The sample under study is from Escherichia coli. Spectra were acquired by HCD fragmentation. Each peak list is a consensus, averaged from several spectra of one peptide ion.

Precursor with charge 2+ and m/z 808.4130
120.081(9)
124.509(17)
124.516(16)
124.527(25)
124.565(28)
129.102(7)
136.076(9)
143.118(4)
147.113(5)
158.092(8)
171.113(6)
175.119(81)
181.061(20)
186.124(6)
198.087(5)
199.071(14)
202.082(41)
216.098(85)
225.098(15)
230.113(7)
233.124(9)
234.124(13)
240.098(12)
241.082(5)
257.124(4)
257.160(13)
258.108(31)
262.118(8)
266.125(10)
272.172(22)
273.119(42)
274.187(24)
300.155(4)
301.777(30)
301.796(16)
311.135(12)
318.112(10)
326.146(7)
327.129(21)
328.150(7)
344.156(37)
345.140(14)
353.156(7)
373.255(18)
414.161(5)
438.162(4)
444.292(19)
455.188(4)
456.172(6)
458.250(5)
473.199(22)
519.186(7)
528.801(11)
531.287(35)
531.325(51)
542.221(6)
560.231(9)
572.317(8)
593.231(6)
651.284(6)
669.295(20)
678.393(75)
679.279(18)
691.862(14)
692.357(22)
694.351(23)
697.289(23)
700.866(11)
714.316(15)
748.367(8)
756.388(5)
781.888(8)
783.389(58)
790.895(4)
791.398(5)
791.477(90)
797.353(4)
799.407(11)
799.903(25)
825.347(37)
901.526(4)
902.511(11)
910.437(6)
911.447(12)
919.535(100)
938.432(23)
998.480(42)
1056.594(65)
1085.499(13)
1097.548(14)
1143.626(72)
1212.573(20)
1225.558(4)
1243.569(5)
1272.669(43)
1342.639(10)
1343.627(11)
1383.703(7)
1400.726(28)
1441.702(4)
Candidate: SQQESHQLFSAVVR
Certainty: very high
Modifications: none
Monoisotopic mass: 1614.8114 Da
Explained intensity: 68%
Organism: Escherichia coli
Assigned peaks: 120.081 is imm. F, 143.118 is int AV-CO, 158.092 is y1-NH3, 171.113 is int AV, 175.119 is y1, 198.087 is b2-H2O, 199.071 is b2-NH3, 216.098 is b2, 225.098 is int SH, 230.113 is int QE-CO, 240.098 is int QE-H2O, 257.124 is int QQ, 257.160 is y2-NH3, 258.108 is int QE, 266.125 is int HQ, 274.187 is y2, 326.146 is b3-H2O, 327.129 is b3-NH3, 344.156 is b3, 345.140 is int QES, 353.156 is int SHQ, 373.255 is y3, 444.292 is y4, 455.188 is b4-H2O, 456.172 is b4-NH3, 473.199 is b4, 528.801 is y9++, 531.325 is y5, 542.221 is b5-H2O, 560.231 is b5, 572.317 is y10++, 669.295 is a6, 678.393 is y6, 679.279 is b6-H2O, 691.862 is y12-H2O++, 692.357 is y12-NH3++, 697.289 is b6, 700.866 is y12++, 756.388 is y13-NH3++, 791.477 is y7, 797.353 is a7, 799.407 is precursor-H2O++, 799.903 is precursor-NH3++, 825.347 is b7, 901.526 is y8-H2O, 902.511 is y8-NH3, 910.437 is a8, 919.535 is y8, 938.432 is b8, 1056.594 is y9, 1085.499 is b9, 1143.626 is y10, 1225.558 is b11-H2O, 1243.569 is b11, 1272.669 is y11, 1342.639 is b12, 1343.627 is b12 13C, 1383.703 is y12-NH3, 1400.726 is y12, 1441.702 is b13